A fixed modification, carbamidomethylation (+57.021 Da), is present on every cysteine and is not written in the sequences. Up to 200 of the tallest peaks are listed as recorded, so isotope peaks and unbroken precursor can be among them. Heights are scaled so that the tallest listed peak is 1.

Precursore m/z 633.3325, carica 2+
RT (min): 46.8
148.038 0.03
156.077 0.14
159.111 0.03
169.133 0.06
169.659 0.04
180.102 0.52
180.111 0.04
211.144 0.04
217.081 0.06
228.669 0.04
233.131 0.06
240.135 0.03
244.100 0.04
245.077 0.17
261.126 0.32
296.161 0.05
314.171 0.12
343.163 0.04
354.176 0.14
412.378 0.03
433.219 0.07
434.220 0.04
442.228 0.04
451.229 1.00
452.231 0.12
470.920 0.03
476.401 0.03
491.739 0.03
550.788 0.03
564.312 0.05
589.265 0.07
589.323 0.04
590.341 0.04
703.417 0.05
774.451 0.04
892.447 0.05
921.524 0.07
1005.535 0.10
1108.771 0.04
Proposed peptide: IM[Oxidation]INDVLPPTH
Assignment confidence: 0.99
Also possible: none
Modified residues: oxidation on M2
Molecular formula: C56H92N14O17S
Intensity explained: 57%
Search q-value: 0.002
Observed mass: 1264.650 Da
Stretches of unproven order: I1-M2, N4-V6, P9-T10
Ion assignments:
- y1, 156.077
- LP internal, 211.144
- a2, 233.131
- b2, 261.126
- PPT internal, 296.161
- IND internal, 343.163
- y3, 354.176
- y4-18, 433.219
- y4-18 iso1, 434.220
- INDV internal, 442.228
- y4, 451.229
- y4 iso1, 452.231
- y5, 564.312
- y8, 892.447
- y9, 1005.535

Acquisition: Sample details: organism: Escherichia phage; strain: phi296; material: CsCl-purified phage particles; shiga toxin gene: absent. The digest was prepared with trypsin. Fragmentation was carried out by HCD, with Orbitrap Fusion Lumos as the instrument.